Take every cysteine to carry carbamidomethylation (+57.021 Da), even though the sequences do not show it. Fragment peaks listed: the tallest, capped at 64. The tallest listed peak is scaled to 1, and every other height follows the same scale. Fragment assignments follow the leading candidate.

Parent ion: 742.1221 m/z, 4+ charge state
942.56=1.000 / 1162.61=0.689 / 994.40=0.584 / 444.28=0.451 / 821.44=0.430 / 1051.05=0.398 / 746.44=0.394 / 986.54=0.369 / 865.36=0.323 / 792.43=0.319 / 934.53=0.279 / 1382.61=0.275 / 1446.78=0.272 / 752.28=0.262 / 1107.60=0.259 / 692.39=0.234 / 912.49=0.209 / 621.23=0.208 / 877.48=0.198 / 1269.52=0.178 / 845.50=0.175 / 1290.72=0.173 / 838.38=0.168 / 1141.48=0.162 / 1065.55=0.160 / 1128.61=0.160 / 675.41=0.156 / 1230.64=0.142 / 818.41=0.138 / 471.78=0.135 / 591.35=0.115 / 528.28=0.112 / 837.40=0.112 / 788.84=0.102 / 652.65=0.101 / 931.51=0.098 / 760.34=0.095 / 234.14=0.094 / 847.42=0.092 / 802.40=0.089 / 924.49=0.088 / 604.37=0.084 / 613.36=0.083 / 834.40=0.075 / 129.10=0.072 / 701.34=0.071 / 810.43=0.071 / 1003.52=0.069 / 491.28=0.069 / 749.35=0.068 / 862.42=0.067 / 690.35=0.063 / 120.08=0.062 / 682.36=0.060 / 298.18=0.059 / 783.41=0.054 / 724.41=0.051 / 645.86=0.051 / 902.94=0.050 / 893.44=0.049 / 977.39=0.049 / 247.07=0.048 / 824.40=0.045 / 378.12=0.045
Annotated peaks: y2 at 234.14; y4 at 444.28; y5 at 591.35; y6 at 692.39; y7 at 821.44; y8 at 934.53; y9 at 1065.55; y10 at 1162.61; y11 at 1290.72; y11^2 at 645.86; y13 at 1446.78; y14^2 at 792.43; y16^2 at 877.48; y18^2 at 986.54; y19^2 at 1051.05; y20^2 at 1107.60; y22^2 at 1230.64; b5 at 621.23; b6 at 752.28; b7 at 865.36; b8 at 994.40; b9 at 1141.48; b11 at 1269.52; b12 at 1382.61; b13^2 at 760.34; b14^2 at 788.84; b15^2 at 838.38; y1-18 at 129.10; b8-17 at 977.39; b16-18^2 at 893.44; int. DM at 247.07; int. PLS at 298.18; int. DMM at 378.12; Imm-F at 120.08
Peptide: KDMMDMLEFAGLHGVKPMIETFPLSK
Assignment confidence: 99%
Molecular formula: C133H213N31O37S4 | Calculated monoisotopic mass: 2964.4622 Da | Error: -1.0 ppm | Share of listed intensity explained: 65% | Bond coverage: 20 of 25 | From protein: Enoyl reductase (ER) domain-containing protein (PPAR00522_LOCUS15430, A0A7S0VAU5) | Location: 374-399 | Precursor neutral mass: 2964.459 Da | Order not fixed by the main ion series: K1-M4, P23-L24, S25-K26

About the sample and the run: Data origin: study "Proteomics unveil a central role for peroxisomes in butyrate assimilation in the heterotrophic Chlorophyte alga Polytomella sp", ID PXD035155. The sample originates from Polytomella sp. SAG 198.80. The sample: strain: SAG 198.80; material: cells; medium: HBP medium with butyrate (1 gC/L); time: exponential growth phase. enzyme=trypsin. These spectra were measured on Q Exactive HF.